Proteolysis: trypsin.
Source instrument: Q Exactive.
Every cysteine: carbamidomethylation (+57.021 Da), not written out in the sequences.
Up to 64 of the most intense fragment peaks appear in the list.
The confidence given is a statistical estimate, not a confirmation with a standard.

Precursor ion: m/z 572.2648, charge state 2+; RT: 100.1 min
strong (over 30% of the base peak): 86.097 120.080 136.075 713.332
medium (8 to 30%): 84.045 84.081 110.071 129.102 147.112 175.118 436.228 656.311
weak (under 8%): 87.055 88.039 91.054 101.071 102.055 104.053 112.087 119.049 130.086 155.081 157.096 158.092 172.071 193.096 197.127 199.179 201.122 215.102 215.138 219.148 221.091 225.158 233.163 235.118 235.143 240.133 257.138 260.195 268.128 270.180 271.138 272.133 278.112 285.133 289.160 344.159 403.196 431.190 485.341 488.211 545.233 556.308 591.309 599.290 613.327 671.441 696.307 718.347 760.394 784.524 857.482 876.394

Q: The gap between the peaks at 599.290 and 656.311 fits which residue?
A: Gap 57.021: glycine (G), residue mass 57.021.

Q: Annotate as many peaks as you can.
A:
mz,ion
175.118,y1 +R
289.160,y2 +N
436.228,y3 +F
599.290,y4 +Y
656.311,y5 +G
713.332,y6 +G
876.394,y7 +Y
268.128,b3 +(pyro)-QGV
431.190,b4 +Y
488.211,b5 +G
545.233,b6 +G
158.092,y1-NH3
272.133,y2-NH3
696.307,y6-NH3
84.045,a1
240.133,a3
403.196,a4
193.096,int YG-CO
221.091,int YG
278.112,int YGG
87.055,imm N
101.071,imm Q
112.087,imm R-NH3
120.080,imm F
136.075,imm Y

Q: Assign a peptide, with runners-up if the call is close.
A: (pyro)-QGVYGGYFNR - secure, 99%
Looks chimeric with: GVLLFGPPGTGK/2 at m/z 571.83, with y1 147.112, b2 157.096, b3 270.180, y6 556.308, y7 613.327, y8 760.394